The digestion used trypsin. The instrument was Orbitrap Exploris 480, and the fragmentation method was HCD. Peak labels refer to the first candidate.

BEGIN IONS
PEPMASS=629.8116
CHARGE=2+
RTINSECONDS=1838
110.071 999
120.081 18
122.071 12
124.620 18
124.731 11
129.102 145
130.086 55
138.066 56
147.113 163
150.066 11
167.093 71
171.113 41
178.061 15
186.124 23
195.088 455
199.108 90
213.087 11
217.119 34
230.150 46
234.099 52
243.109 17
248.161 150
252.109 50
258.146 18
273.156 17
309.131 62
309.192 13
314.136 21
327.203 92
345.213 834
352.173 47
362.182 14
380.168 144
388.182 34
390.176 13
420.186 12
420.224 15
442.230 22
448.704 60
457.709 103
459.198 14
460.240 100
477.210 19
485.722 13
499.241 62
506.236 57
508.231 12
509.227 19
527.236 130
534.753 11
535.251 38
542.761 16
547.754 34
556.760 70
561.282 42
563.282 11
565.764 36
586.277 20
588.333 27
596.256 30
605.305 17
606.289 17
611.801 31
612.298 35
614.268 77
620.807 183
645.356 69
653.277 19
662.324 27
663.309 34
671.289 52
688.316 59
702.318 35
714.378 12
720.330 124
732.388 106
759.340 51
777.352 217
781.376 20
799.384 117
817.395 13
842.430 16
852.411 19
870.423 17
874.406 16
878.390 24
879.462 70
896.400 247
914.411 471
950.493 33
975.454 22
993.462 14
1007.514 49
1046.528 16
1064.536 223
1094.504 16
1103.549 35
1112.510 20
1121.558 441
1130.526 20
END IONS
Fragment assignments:
- 110.07: immonium H
- 120.08: immonium F
- 129.10: y(1)-H2O
- 130.09: y(1)-NH3
- 147.11: y(1)
- 167.09: a(2)
- 171.11: internal PT-CO
- 186.12: internal GK
- 195.09: b(2)
- 199.11: internal PT
- 213.09: internal DP
- 230.15: y(2)-H2O
- 234.10: b(3)-H2O
- 243.11: internal GGGA
- 248.16: y(2)
- 252.11: b(3)
- 273.16: internal SGK
- 309.13: b(4)
- 314.14: internal DPT
- 327.20: y(3)-H2O
- 345.21: y(3)
- 352.17: a(5)
- 380.17: b(5)
- 388.18: internal SGKD
- 420.22: internal FSGK
- 442.23: y(4)-H2O
- 448.70: b(10)-H2O++
- 457.71: b(10)++
- 460.24: y(4)
- 499.24: a(6)
- 506.24: b(11)++
- 509.23: b(6)-H2O
- 527.24: b(6)
- 547.75: b(12)-H2O++
- 556.76: b(12)++
- 561.28: y(12)++
- 586.28: a(7)
- 588.33: y(5)
- 596.26: b(7)-H2O
- 614.27: b(7)
- 620.81: prec-H2O++
- 645.36: y(6)
- 653.28: b(8)-H2O
- 671.29: b(8)
- 714.38: y(7)-H2O
- 732.39: y(7)
- 781.38: b(9)-H2O
- 799.38: b(9)
- 879.46: y(8)
- 896.40: b(10)-H2O
- 914.41: b(10)
- 950.49: y(9)
- 993.46: b(11)-H2O
- 1007.51: y(10)
- 1046.53: y(11)-H2O
- 1064.54: y(11)
- 1094.50: b(12)-H2O
- 1103.55: y(12)-H2O
- 1112.51: b(12)
- 1121.56: y(12)
Suggested sequence: HGGGAFSGKDPTK (99%)
Mods: none
Elemental formula: C54H83N17O18
Monoisotopic mass: 1257.6102 Da
Precursor mass error: -1.2 ppm
Bonds covered: 12 of 12
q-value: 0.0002
Protein match: S-adenosylmethionine synthase (metK, A0A857DKX2)
Measured neutral mass: 1257.609 Da
Residues the ladder does not order: none